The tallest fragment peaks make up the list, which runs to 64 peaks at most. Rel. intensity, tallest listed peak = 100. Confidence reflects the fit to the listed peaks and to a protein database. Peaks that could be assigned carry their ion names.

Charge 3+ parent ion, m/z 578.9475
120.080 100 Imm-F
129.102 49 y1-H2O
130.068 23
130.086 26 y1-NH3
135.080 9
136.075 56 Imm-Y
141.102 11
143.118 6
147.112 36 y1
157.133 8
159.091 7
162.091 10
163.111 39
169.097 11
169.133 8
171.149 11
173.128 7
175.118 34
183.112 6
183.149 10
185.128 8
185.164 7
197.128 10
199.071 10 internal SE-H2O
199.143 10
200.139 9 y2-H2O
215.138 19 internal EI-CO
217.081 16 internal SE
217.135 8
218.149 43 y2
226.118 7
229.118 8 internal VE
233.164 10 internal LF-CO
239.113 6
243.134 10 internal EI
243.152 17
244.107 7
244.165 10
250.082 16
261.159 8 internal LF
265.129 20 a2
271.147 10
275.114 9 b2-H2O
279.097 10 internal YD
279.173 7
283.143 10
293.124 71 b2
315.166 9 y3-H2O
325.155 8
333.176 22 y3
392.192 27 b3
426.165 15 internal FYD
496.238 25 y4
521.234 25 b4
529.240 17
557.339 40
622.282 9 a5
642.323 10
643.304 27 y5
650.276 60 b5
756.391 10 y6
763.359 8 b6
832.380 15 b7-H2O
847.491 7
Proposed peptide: (+26)-EHVEEISELFYDAK (0.90)
Modified residues: an acetaldehyde adduct on the N-terminus; Monoisotopic mass: 1733.8148 Da; Intensity explained: 65%

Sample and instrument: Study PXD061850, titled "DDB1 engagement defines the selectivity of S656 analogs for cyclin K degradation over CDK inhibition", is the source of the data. This sample is of Homo sapiens origin. The study characterises S656, a molecular glue degrader that drives CRL4-dependent degradation of cyclin K, found in a phenotypic screen of primary acute myeloid leukemia specimens. Whole-proteome mass spectrometry compared OCI-AML5 cells treated for 5 hours with 8 µM S656 or DMSO vehicle in biological triplicate. Sample details: strain: OCI-AML5; material: cells. Peptides were generated by digestion with trypsin. Precursors were fragmented using HCD; instrument: Q Exactive HF.